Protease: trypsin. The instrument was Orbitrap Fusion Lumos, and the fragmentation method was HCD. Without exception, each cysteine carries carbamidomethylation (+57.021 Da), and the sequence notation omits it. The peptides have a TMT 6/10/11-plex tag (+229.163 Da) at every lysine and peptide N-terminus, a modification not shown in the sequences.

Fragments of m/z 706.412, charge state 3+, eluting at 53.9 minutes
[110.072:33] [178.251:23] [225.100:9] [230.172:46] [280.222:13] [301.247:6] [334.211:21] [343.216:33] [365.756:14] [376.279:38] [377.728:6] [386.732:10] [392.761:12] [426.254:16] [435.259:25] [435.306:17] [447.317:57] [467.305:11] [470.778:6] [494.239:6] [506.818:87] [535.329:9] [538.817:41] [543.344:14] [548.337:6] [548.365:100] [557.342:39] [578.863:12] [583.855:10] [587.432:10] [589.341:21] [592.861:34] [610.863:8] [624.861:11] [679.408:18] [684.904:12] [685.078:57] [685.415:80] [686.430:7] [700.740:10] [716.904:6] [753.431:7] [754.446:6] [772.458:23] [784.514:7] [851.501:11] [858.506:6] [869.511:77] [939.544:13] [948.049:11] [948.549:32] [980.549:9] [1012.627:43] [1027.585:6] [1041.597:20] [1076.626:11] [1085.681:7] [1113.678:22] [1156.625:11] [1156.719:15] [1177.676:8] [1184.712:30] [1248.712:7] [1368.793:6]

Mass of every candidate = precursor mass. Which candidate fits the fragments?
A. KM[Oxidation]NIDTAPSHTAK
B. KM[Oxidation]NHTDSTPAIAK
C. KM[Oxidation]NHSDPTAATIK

A.

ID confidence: 99%
Annotated peaks:
548.365  y3
685.415  p-CH4SO 3+ isotope
869.511  y6
447.317  y2
685.078  p-CH4SO 3+
230.172  whole tag
1012.627  b5-CH4SO
538.817  b5 2+
376.279  y1
343.216  y4 2+
110.072  imm. H
1184.712  b7-CH4SO
435.259  y6 2+
772.458  y5
1113.678  b6-CH4SO
334.211  y4-H2O 2+
589.341  b6 2+
1041.597  y8
426.254  y6-H2O 2+
624.861  b7 2+
851.501  y6-H2O
1156.625  y9
1076.626  b5
386.732  y5 2+
587.432  b1
700.740  p-NH3 3+
225.100  int. SH
1177.676  b6
784.514  b3-CH4SO
1248.712  b7
754.446  y5-H2O
1368.793  b9-CH4SO
377.728  y5-H2O 2+
494.239  int. PSHTA
470.778  y7 2+
716.904  b9 2+